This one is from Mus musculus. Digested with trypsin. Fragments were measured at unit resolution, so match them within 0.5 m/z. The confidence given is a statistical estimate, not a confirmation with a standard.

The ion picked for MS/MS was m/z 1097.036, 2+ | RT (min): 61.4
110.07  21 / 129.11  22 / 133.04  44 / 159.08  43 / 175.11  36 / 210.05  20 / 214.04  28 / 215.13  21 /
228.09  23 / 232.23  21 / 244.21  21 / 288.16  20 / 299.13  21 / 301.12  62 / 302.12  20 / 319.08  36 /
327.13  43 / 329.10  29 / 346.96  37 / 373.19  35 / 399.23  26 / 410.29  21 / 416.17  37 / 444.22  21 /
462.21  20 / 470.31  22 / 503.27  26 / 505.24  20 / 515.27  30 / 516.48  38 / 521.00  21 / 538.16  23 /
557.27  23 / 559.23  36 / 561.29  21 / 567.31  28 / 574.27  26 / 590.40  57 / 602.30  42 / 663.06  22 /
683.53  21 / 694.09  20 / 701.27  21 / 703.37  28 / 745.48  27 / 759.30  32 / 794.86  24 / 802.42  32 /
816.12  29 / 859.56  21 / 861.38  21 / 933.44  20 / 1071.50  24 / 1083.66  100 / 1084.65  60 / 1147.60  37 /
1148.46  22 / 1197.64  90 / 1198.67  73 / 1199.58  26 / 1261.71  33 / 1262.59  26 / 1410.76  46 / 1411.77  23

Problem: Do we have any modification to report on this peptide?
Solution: The answer is yes: carbamidomethylation on C3 and oxidation on M13.

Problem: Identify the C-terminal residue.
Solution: Residue: arginine (R).

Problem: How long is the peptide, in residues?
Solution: It contains 20 residues.

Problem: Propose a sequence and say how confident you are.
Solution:
- ASC(cam)VSDVNVNPTM(ox)VISNTLR, probability 0.99

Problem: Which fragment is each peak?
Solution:
ion	m/z
b2	159.08
y1	175.11
y2	288.16
b3-H2O	301.12
b3	319.08
y4	503.27
b5	505.24
y10^2+	574.27
y5	590.40
b6-H2O	602.30
b7-H2O	701.27
y6	703.37
y7	802.42
y10	1147.60
y10 isotope	1148.46
y11	1261.71
y11 isotope	1262.59

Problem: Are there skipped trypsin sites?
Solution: No, none.

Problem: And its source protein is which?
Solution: Interferon-activable protein 204 (Ifi204, P0DOV2), residues 502 to 521 (other genes whose proteins hold it: 1).